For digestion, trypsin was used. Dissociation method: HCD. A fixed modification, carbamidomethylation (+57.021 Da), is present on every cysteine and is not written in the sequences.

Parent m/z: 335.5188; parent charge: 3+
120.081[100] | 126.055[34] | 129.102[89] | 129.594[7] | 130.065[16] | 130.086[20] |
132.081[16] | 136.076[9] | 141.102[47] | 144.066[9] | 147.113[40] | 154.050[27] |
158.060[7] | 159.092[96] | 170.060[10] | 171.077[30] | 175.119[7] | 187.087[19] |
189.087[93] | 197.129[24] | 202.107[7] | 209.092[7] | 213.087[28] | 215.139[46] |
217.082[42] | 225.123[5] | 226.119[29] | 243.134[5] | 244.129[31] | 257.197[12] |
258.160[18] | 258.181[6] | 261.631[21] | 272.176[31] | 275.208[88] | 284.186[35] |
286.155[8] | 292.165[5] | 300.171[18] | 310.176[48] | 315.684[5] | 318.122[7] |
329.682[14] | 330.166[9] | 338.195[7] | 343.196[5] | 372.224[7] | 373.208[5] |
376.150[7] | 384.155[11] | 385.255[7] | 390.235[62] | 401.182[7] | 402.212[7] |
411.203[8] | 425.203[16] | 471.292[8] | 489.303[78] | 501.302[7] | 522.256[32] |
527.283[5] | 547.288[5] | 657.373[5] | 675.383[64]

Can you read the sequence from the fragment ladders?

The precursor m/z of 335.5188 at charge 3+ translates to a neutral mass of 1003.535 Da.

In the y series, reading runs from the C-terminus and begins at water plus a proton (19.018):
y1 147.113: +128.095 = K
y2 275.208: +128.095 = K
y3 390.235: +115.027 = D
y4 489.303: +99.068 = V
y5 675.383: +186.080 = W
Going from the last y ion to the whole peptide (MH+): 329.16 = an unread stretch

b fragments, read from the N-terminus, starting with one proton (1.007):
b2 217.082: +216.075 = a gap, perhaps D + T, or E + S
b3 330.166: +113.084 = L/I

Putting the steps together: (216.075 Da)LWVDKK. This is not a full sequence. L is written for L/I.

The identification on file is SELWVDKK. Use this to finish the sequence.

The gap of 216.075 is SE, calculated 216.075.
Total: 1003.534 Da calculated, 1003.535 Da from the precursor.

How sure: 0.99
What each peak is:
- y1-H2O, 129.10
- y2-NH3++, 129.59
- y1-NH3, 130.09
- y1, 147.11
- imm. W, 159.09
- a2, 189.09
- int EL-CO, 215.14
- b2, 217.08
- int EL-H2O, 225.12
- int EL, 243.13
- int DK, 244.13
- y2-H2O, 257.20
- int WV-CO, 258.16
- y2-NH3, 258.18
- int LW-CO, 272.18
- y2, 275.21
- int WV, 286.16
- int LW, 300.17
- y5-NH3++, 329.68
- b3, 330.17
- y5++, 338.20
- int VDK, 343.20
- y3-H2O, 372.22
- y3-NH3, 373.21
- y3, 390.24
- int WVD, 401.18
- y4-H2O, 471.29
- y4, 489.30
- y5-H2O, 657.37
- y5, 675.38